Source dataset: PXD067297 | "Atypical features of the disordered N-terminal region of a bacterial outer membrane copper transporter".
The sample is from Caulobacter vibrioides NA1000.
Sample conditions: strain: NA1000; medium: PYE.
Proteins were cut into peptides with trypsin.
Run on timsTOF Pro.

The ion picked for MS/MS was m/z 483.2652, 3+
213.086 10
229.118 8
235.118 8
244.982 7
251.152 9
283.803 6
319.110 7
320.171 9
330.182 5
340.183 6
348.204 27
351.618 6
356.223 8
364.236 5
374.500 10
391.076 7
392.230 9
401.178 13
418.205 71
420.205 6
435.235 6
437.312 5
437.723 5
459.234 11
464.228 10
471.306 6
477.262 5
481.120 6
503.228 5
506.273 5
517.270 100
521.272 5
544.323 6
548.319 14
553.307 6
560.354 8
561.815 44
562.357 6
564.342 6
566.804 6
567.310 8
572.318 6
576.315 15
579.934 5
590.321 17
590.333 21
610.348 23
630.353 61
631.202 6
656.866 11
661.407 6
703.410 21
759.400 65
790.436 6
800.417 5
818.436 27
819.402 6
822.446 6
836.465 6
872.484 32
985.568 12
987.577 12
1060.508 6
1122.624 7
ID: VEPHLIELVQDR, 0.99
PTMs: none
Share of listed intensity explained: 67%
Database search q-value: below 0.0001
Measured neutral mass: 1446.774 Da
Order taken from the database: V1-E2, Q10-R12
Fragment matches:
- y4, 517.270
- y3, 418.205
- y6, 759.400
- y5, 630.353
- y9²⁺, 561.815
- y7, 872.484
- b7, 818.436
- int PHL, 348.204
- y10²⁺, 610.348
- int PHLIE, 590.333
- int PHLIEL, 703.410
- b5, 576.315
- a5, 548.319
- y3-NH3, 401.178
- y8, 985.568
- int HL, 251.152
- int PH, 235.118
- b2, 229.118
- y9, 1122.624
- y9-NH3²⁺, 553.307
- int HLI, 364.236
- precursor-H2O³⁺, 477.262